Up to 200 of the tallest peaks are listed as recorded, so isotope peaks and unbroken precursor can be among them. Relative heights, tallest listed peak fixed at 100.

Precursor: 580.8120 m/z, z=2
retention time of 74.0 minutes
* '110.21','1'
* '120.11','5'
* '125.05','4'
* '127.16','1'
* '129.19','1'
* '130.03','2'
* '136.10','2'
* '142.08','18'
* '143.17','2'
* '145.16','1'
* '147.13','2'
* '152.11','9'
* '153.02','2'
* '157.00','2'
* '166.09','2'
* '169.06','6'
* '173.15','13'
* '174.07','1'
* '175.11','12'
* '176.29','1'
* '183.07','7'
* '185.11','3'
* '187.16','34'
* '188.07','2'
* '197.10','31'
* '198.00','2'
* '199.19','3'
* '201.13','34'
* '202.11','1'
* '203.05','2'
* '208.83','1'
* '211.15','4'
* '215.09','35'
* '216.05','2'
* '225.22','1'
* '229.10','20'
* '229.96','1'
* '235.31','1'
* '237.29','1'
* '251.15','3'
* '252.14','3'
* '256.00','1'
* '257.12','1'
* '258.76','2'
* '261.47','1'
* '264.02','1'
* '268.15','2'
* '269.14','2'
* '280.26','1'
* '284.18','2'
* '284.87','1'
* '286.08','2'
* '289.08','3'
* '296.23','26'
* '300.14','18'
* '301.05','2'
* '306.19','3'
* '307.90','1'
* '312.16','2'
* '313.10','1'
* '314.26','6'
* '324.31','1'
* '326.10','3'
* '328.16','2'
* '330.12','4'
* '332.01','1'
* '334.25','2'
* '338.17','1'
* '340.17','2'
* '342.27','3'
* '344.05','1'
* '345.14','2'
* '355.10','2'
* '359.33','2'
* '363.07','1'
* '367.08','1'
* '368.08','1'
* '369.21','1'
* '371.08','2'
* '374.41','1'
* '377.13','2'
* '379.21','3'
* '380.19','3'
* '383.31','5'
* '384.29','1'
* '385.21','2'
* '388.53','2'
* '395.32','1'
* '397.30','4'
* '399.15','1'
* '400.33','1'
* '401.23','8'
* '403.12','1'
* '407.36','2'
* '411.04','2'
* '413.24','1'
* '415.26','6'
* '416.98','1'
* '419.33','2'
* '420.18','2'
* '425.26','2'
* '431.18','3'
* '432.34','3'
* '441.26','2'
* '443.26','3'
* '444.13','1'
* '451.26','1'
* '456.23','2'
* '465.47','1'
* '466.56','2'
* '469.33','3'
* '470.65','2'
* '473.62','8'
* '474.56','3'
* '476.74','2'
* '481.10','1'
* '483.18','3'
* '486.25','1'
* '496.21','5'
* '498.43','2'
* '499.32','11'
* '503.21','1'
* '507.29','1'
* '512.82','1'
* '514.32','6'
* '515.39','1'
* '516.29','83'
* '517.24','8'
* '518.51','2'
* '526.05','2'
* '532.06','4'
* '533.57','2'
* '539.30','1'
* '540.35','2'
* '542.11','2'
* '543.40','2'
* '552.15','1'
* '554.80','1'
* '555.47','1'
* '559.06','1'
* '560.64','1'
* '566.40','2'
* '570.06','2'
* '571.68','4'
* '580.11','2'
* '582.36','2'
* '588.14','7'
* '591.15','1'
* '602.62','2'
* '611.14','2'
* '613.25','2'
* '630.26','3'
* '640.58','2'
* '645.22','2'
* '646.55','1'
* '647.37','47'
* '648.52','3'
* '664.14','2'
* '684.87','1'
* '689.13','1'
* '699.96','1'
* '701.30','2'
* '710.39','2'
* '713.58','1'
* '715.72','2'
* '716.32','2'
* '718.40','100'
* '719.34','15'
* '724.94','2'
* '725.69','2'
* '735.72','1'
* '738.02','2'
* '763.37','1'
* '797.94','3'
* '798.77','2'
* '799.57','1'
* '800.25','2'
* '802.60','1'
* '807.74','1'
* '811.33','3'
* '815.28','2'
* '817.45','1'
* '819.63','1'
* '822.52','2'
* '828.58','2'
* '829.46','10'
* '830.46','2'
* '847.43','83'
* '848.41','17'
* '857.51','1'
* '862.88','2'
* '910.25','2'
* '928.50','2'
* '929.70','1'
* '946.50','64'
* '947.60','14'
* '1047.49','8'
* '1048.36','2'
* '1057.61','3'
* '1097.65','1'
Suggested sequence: LTVEAMPLMR 0.99
Modifications: none
Chemical formula: C50H89N13O14S2
Calculated monoisotopic mass: 1159.6093 Da
Backbone bonds with an ion: 9 of 9
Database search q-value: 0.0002
Neutral mass: 1159.609 Da
Matched peaks: 175.11: y_1 | 187.16: a_2 | 197.10: b_2-H2O | 215.09: b_2 | 296.23: b_3-H2O | 306.19: y_2 | 314.26: b_3 | 401.23: y_3-H2O | 415.26: a_4 | 419.33: y_3 | 443.26: b_4 | 444.13: b_4 isotope | 496.21: b_5-H2O | 499.32: y_4-NH3 | 514.32: b_5 | 515.39: b_5 isotope | 516.29: y_4 | 517.24: y_4 isotope | 647.37: y_5 | 648.52: y_5 isotope | 718.40: y_6 | 719.34: y_6 isotope | 829.46: y_7-H2O | 830.46: y_7-H2O isotope | 847.43: y_7 | 848.41: y_7 isotope | 946.50: y_8 | 947.60: y_8 isotope | 1047.49: y_9 | 1048.36: y_9 isotope

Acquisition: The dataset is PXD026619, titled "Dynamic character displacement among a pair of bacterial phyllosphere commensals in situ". The study covers Rhizobium sp. Leaf68 and Sphingomonas sp. Leaf257. Enzyme: trypsin. These are HCD spectra acquired on Orbitrap Fusion. Fragment masses are of low resolution, good to about 0.5 m/z.